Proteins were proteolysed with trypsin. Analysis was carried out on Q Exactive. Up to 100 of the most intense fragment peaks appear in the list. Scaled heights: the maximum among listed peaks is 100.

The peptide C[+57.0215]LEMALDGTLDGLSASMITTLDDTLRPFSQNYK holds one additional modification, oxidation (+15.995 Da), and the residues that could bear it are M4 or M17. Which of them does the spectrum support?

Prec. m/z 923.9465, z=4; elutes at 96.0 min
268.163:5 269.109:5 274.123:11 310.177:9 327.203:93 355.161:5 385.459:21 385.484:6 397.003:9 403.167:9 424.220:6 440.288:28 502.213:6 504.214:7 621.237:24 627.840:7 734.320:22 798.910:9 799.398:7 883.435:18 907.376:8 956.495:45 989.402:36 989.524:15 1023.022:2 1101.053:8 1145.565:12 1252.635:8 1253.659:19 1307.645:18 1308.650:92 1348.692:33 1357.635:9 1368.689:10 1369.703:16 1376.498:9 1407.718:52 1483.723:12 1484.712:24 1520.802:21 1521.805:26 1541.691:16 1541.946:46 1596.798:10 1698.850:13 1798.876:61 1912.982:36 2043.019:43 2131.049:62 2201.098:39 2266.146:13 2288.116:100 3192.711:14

The modification is assigned to M4: C[+57.0215]LEM[+15.9949]ALDGTLDGLSASMITTLDDTLRPFSQNYK. There is a fit between y17 at 2043.019, y19 at 2201.098 and y20 at 2288.116 and M4, and none between y17 at 2043.019, y19 at 2201.098 and y20 at 2288.116 and M17.

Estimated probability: 0.99
Peak identities: 274.123 (b2) | 310.177 (y2) | 403.167 (b3) | 424.220 (y3) | 621.237 (b5) | 734.320 (b6) | 798.910 (y13++) | 883.435 (y7) | 956.495 (y16++) | 989.402 (b9-H2O) | 1101.053 (y19++) | 1253.659 (y10) | 1368.689 (y11) | 1369.703 (y11 M+1) | 1483.723 (y12) | 1596.798 (y13) | 1798.876 (y15) | 2043.019 (y17) | 2201.098 (y19) | 2288.116 (y20)